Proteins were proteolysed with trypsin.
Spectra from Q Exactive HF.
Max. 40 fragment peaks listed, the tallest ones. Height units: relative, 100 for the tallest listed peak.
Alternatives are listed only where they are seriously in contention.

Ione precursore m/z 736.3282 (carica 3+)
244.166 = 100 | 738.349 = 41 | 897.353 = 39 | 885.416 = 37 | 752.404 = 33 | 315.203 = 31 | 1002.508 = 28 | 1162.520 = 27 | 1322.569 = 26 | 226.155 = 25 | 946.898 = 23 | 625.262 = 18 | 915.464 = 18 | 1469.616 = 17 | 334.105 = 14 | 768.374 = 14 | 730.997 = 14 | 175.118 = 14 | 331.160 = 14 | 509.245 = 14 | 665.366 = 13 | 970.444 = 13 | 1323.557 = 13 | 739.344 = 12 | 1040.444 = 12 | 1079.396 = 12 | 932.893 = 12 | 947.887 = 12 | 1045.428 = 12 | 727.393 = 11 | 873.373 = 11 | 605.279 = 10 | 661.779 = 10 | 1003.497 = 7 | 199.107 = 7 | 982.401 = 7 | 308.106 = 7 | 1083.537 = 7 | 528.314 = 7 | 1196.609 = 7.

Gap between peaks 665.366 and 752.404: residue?
The residue matching the gap of 87.038 is serine (S), residue mass 87.032.

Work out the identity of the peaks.
b2-NH3+ = 199.107; y2-H2O+ = 226.155; y2+ = 244.166; int(FC[Carbamidomethyl]) = 308.106; y3+ = 315.203; b3+ = 331.160; int(SDM) = 334.105; y5+ = 528.314; b5+ = 625.262; y11++ = 661.779; y6+ = 665.366; b6+ = 738.349; y7+ = 752.404; b7+ = 885.416; b14++ = 897.353; y8+ = 915.464; b15++ = 946.898; b16++ = 982.401; y9+ = 1002.508; b8+ = 1045.428; y10+ = 1162.520; y11+ = 1322.569; y12+ = 1469.616

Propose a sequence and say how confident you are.
KSDMYLFC[Carbamidomethyl]C[Carbamidomethyl]SYSHNVAPK
Chance of being right: 99%

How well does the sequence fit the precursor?
From the calculated m/z, 736.3288, an error of -0.8 ppm follows.